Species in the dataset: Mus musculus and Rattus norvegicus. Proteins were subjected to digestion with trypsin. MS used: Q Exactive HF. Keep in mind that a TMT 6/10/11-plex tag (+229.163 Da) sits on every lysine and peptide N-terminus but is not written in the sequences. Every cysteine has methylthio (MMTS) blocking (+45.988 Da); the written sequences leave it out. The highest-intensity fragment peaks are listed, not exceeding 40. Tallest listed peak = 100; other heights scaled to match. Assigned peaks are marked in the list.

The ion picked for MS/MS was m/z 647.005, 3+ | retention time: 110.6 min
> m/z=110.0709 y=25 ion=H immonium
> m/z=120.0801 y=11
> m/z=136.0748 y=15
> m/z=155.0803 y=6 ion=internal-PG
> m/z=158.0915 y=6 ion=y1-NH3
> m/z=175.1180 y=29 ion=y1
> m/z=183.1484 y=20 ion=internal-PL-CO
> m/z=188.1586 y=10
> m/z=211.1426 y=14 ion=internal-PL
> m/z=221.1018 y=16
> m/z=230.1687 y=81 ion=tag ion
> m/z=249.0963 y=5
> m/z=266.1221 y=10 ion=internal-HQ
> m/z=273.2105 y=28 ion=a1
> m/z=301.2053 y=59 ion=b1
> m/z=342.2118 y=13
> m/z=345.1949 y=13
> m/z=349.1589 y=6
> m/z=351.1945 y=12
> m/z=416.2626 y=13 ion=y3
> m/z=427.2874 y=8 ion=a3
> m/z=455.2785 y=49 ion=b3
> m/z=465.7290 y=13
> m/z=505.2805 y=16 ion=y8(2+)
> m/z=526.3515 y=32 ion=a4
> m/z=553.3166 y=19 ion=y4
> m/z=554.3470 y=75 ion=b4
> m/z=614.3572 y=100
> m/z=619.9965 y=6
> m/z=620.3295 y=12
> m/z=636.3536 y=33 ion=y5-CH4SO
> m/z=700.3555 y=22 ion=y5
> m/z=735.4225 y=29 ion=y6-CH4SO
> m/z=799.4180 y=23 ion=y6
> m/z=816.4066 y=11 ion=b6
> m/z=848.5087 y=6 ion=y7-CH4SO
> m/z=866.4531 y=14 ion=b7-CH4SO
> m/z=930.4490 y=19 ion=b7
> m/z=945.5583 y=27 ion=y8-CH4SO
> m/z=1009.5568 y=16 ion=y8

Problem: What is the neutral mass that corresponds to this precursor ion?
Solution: 1937.993 Da, obtained as 3 × (m/z − 1.00728).

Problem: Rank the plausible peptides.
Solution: APGVM[Oxidation]DNPLVM[Oxidation]HQLR
Reliability: 99%